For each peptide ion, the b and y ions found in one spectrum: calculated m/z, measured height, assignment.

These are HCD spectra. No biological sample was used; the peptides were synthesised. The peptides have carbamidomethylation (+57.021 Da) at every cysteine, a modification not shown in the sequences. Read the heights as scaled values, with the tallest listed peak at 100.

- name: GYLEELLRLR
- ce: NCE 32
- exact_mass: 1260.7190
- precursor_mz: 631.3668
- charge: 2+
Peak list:
175.119;100 y1
221.092;64 b2
288.203;25 y2
334.176;34 b3
335.740;34 y5²⁺
400.261;61 y6²⁺
444.304;12 y3
463.219;12 b4
464.782;18 y7²⁺
487.769;5 b8²⁺
521.324;40 y8²⁺
557.388;11 y4
592.261;8 b5
602.856;12 y9²⁺
670.472;15 y5
705.345;8 b6
799.515;15 y6
928.557;31 y7
974.531;34 b8
1041.641;8 y8
1087.615;35 b9
//

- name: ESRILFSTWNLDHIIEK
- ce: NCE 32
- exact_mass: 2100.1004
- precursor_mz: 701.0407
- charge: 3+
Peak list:
147.113;39 y1
276.155;32 y2
320.195;13 y5²⁺
373.183;7 b3
373.713;3 b6²⁺
377.708;4 y6²⁺
389.239;32 y3
417.229;3 b7²⁺
434.250;14 y7²⁺
467.753;2 b8²⁺
486.267;7 b4
491.272;17 y8²⁺
502.324;16 y4
560.793;2 b9²⁺
584.311;21 y9²⁺
599.351;36 b5
617.814;5 b10²⁺
634.835;8 y10²⁺
639.382;36 y5
674.356;6 b11²⁺
678.351;7 y11²⁺
731.870;1 b12²⁺
746.420;37 b6
751.886;2 y12²⁺
754.409;55 y6
800.399;51 b13²⁺
808.428;2 y13²⁺
833.452;38 b7
856.941;28 b14²⁺
867.493;45 y7
913.483;21 b15²⁺
934.499;100 b8
978.005;21 b16²⁺
981.536;70 y8
1120.579;15 b9
1167.616;16 y9
1234.621;16 b10
1268.663;5 y10
1347.706;3 b11
1355.695;1 y11
1462.733;11 b12
//

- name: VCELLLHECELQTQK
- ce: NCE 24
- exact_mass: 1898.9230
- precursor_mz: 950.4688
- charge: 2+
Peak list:
147.113;11 y1
260.106;9 b2
275.171;11 y2
376.219;31 y3
389.149;21 b3
502.233;29 b4
504.278;17 y4
586.772;7 y9²⁺
615.317;40 b5
617.362;20 y5
643.314;10 y10²⁺
699.856;13 y11²⁺
728.401;27 b6
756.398;32 y12²⁺
762.863;14 b12²⁺
813.387;8 b13²⁺
820.919;15 y13²⁺
865.460;35 b7
900.935;29 y14²⁺
906.435;27 y7
994.503;17 b8
1035.478;40 y8
1154.533;11 b9
1172.536;100 y9
1283.576;20 b10
1285.620;61 y10
1396.660;25 b11
1398.705;24 y11
1524.719;35 b12
1625.766;14 b13
//

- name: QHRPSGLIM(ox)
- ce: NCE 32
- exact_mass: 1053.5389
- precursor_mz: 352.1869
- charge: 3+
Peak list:
166.053;100 y1
388.712;7 b7²⁺
422.226;10 b3
663.332;33 b6
776.416;28 b7
//

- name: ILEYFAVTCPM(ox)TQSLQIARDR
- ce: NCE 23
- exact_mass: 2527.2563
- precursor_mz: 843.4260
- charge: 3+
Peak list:
175.119;5 y1
227.175;36 b2
356.218;29 b3
519.281;13 b4
666.350;8 b5
716.372;16 y12²⁺
737.387;9 b6
796.388;26 y13²⁺
836.455;7 b7
846.911;98 y14²⁺
896.446;64 y15²⁺
931.964;100 y16²⁺
1005.498;80 y17²⁺
1087.030;53 y18²⁺
1120.066;7 b19²⁺
1151.551;52 y19²⁺
1208.093;5 y20²⁺
//

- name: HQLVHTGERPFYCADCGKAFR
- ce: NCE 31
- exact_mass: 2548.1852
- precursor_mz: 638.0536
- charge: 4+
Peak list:
175.119;38 y1
266.125;100 b2
289.674;9 y5²⁺
308.172;18 b5²⁺
322.187;13 y2
369.689;77 y6²⁺
379.209;20 b3
393.224;55 y3
427.203;17 y7²⁺
462.721;10 y8²⁺
478.277;44 b4
521.319;21 y4
529.778;9 b9²⁺
542.593;14 b13³⁺
542.737;8 y9²⁺
566.272;9 b14³⁺
578.341;64 y5
604.614;29 b15³⁺
615.336;10 b5
624.268;9 y10²⁺
645.626;14 y16³⁺
651.839;13 b11²⁺
691.312;78 y17³⁺
724.335;28 y18³⁺
733.370;23 b12²⁺
738.372;75 y6
743.342;12 b19³⁺
746.329;16 y12²⁺
762.030;51 y19³⁺
804.716;24 y20³⁺
813.386;26 b13²⁺
848.904;12 b14²⁺
853.398;38 y7
888.901;13 y14²⁺
906.418;46 b15²⁺
917.412;65 y15²⁺
924.436;27 y8
967.935;100 y16²⁺
1036.465;35 y17²⁺
1058.549;8 b9
1084.466;11 y9
1085.999;14 y18²⁺
//

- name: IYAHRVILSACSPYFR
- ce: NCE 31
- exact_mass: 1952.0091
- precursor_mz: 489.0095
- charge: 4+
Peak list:
175.119;11 y1
243.129;1 y3²⁺
277.155;13 b2
291.655;30 y4²⁺
321.180;2 b5²⁺
322.187;17 y2
335.171;2 y5²⁺
348.192;1 b3
370.714;11 b6²⁺
427.256;18 b7²⁺
483.798;18 b8²⁺
485.251;36 y3
527.314;29 b9²⁺
562.832;11 b10²⁺
582.303;100 y4
641.352;2 b5
642.848;4 b11²⁺
669.336;19 y5
740.420;8 b6
829.366;2 y6
853.504;11 b7
966.588;6 b8
1124.657;7 b10
//

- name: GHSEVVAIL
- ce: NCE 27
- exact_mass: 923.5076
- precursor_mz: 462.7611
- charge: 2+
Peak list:
132.102;31 y1
195.088;3 b2
245.186;13 y2
282.120;1 b3
305.153;4 b6²⁺
340.672;7 b7²⁺
411.162;5 b4
510.231;16 b5
609.299;27 b6
680.336;100 b7
793.420;19 b8
//

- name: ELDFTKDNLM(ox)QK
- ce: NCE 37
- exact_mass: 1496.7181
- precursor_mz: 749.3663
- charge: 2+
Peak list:
147.113;79 y1
243.134;53 b2
275.171;62 y2
358.161;100 b3
422.207;94 y3
446.731;20 y7²⁺
482.225;7 b8²⁺
497.255;18 y8²⁺
505.229;12 b4
535.291;32 y4
570.790;16 y9²⁺
606.277;24 b5
628.303;19 y10²⁺
649.334;57 y5
684.845;7 y11²⁺
734.372;11 b6
764.361;75 y6
849.399;21 b7
892.456;68 y7
963.442;27 b8
993.503;61 y8
1140.572;17 y9
1255.599;25 y10
//

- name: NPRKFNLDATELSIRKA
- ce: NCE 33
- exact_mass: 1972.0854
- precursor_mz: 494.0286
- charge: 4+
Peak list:
212.103;2 b2
218.150;6 y2
244.171;3 y4²⁺
287.687;11 y5²⁺
322.187;7 b5²⁺
329.179;2 b8³⁺
344.229;21 y6²⁺
368.204;3 b3
374.251;18 y3
379.209;2 b6²⁺
408.751;3 y7²⁺
435.751;7 b7²⁺
459.274;13 y8²⁺
487.335;36 y4
493.264;17 b8²⁺
493.272;17 y13³⁺
494.793;23 y9²⁺
496.299;5 b4
528.783;12 b9²⁺
533.954;3 b14³⁺
552.306;25 y10²⁺
574.367;100 y5
579.307;20 b10²⁺
608.848;7 y11²⁺
620.355;9 y16³⁺
643.367;8 b5
643.828;32 b11²⁺
665.870;3 y12²⁺
687.451;25 y6
700.370;5 b12²⁺
757.410;5 b6
800.428;5 b14²⁺
816.494;10 y7
917.541;6 y8
//

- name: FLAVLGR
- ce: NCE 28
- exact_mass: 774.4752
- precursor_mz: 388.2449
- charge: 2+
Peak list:
175.119;3 y1
222.650;1 y4²⁺
232.140;3 y2
261.160;17 b2
314.711;1 y6²⁺
332.197;5 b3
345.224;10 y3
431.265;1 b4
444.293;16 y4
515.330;100 y5
628.414;13 y6
//

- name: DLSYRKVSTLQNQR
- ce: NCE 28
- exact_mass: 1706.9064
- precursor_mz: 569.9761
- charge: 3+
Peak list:
175.119;4 y1
229.118;17 b2
273.143;2 y4²⁺
303.178;2 y2
316.150;3 b3
329.685;4 y5²⁺
380.209;2 y6²⁺
417.220;15 y3
423.725;2 y7²⁺
431.743;15 b7²⁺
473.259;1 y8²⁺
475.259;4 b8²⁺
525.783;2 b9²⁺
537.307;1 y9²⁺
545.279;43 y4
582.325;2 b10²⁺
615.357;4 y10²⁺
646.354;2 b11²⁺
658.363;17 y5
696.889;15 y11²⁺
703.375;2 b12²⁺
740.405;100 y12²⁺
759.411;11 y6
763.410;8 b6
767.405;2 b13²⁺
796.947;1 y13²⁺
846.443;19 y7
862.478;3 b7
945.511;2 y8
949.510;2 b8
1050.558;1 b9
1163.642;1 b10
//

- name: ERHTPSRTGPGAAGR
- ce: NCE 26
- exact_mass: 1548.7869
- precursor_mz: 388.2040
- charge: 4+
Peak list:
152.092;1 y3²⁺
175.119;2 y1
187.611;2 y4²⁺
212.109;8 b3²⁺
216.122;1 y5²⁺
232.140;7 y2
262.632;7 b4²⁺
264.648;3 y6²⁺
286.151;8 b2
303.178;16 y3
311.159;1 b5²⁺
341.509;2 b9³⁺
342.853;18 y11³⁺
373.860;1 b10³⁺
374.215;7 y4
376.535;2 y12³⁺
392.867;2 b11³⁺
416.546;1 b12³⁺
421.733;2 y9²⁺
423.210;22 b3
431.236;16 y5
459.232;1 b14³⁺
465.249;17 y10²⁺
474.255;1 y14³⁺
483.249;1 b8²⁺
511.760;12 b9²⁺
513.776;100 y11²⁺
524.258;2 b4
528.289;2 y6
560.286;1 b10²⁺
564.299;5 y12²⁺
585.310;2 y7
588.797;15 b11²⁺
624.316;3 b12²⁺
686.358;2 y8
//